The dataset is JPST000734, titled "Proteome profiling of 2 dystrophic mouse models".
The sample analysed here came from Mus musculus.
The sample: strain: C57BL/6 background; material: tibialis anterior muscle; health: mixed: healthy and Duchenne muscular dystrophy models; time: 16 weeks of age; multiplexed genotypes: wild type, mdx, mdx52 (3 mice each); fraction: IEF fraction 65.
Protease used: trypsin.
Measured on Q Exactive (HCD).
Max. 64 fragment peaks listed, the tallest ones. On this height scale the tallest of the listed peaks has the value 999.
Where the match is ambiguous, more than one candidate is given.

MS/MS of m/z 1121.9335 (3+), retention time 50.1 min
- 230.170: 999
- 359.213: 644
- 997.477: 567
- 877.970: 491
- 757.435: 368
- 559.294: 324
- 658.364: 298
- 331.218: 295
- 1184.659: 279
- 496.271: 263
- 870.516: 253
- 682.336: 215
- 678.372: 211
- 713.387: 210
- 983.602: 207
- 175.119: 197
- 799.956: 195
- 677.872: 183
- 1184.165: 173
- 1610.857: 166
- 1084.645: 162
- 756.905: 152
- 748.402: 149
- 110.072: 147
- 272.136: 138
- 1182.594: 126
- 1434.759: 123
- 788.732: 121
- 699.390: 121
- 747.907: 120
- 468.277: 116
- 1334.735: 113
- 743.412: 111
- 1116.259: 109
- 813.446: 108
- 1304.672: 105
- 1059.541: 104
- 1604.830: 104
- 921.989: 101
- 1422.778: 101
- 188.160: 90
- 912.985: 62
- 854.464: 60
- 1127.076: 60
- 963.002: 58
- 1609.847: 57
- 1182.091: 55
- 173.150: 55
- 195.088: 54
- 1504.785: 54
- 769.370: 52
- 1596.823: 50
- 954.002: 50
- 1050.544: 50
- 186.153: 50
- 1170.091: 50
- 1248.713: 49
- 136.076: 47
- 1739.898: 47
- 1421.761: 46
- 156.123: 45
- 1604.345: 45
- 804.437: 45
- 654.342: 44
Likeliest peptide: [TMT6plex]-EHGESLDK[TMT6plex]ASIESTSSYTLLVVGNVNR
Certainty: 0.99
PTMs: a TMT 6/10/11-plex tag on the N-terminus and a TMT 6/10/11-plex tag on K8; Mass error: +1.9 ppm; Share of listed intensity explained: 80%; Bond coverage: 19 of 26; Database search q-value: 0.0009; Species: Mus musculus
Identified fragments: 230.17 -> tag ion, 359.21 -> b1, 997.48 -> b7, 877.97 -> b12(2+), 757.44 -> y7, 559.29 -> y5, 658.36 -> y6, 331.22 -> a1, 1184.66 -> y20(2+)+i, 496.27 -> b2, 870.52 -> y8, 682.34 -> b4, 678.37 -> b8(2+)+i, 713.39 -> b9(2+), 983.60 -> y9, 175.12 -> y1, 677.87 -> b8(2+), 1184.17 -> y20(2+), 1084.65 -> y10, 756.91 -> b10(2+), 748.40 -> b10-NH3(2+), 110.07 -> imm H, 272.14 -> y2-NH3, 1182.59 -> b18-NH3(2+), 1434.76 -> y25(2+), 747.91 -> b10-H2O(2+), 468.28 -> a2, 1334.74 -> y12, 1116.26 -> precursor-NH3(3+), 813.45 -> b11(2+), 963.00 -> b14-H2O(2+), 1609.85 -> y15, 1182.09 -> b18-H2O(2+), 195.09 -> int(HG), 769.37 -> b5, 136.08 -> imm Y, 1421.76 -> y13, 804.44 -> b11-H2O(2+), 654.34 -> a4